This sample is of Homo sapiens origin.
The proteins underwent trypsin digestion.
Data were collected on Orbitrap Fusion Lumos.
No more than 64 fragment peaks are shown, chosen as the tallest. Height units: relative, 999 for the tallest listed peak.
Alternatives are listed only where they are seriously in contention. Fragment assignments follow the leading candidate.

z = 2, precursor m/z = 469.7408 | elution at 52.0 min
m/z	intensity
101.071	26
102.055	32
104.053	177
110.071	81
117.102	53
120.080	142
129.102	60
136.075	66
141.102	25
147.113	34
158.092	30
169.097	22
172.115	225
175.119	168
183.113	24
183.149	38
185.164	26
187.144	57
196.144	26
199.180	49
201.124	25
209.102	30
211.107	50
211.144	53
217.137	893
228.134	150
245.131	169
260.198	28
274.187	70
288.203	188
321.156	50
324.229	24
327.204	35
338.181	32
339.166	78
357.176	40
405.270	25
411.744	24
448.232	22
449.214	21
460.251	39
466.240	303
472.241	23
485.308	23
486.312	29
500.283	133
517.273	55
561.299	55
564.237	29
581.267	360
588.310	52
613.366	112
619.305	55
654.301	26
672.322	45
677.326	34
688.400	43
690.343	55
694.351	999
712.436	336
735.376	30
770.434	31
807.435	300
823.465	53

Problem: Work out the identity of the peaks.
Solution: y5 (694.351), a2 (217.137), y4 (581.267), y3 (466.240), y6 (807.435), imm M (104.053), b2 (245.131), y1 (175.119), y5-NH3 2+ (339.166), imm Y (136.075), y2-NH3 (321.156), internal LDQ (357.176), y5-NH3 (677.326), y2 (338.181), y1-NH3 (158.092), y4-NH3 (564.237), imm Q (101.071), y3-H2O (448.232), y3-NH3 (449.214)

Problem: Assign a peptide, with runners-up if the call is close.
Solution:
1) MLLDQYR: 99%
Further peaks fit a co-eluting peptide: VQVLPEVR (2+, m/z 470.28): b2 (228.134), y2 (274.187), b3 (327.204), y4 (500.283), y5 (613.366), y6 (712.436)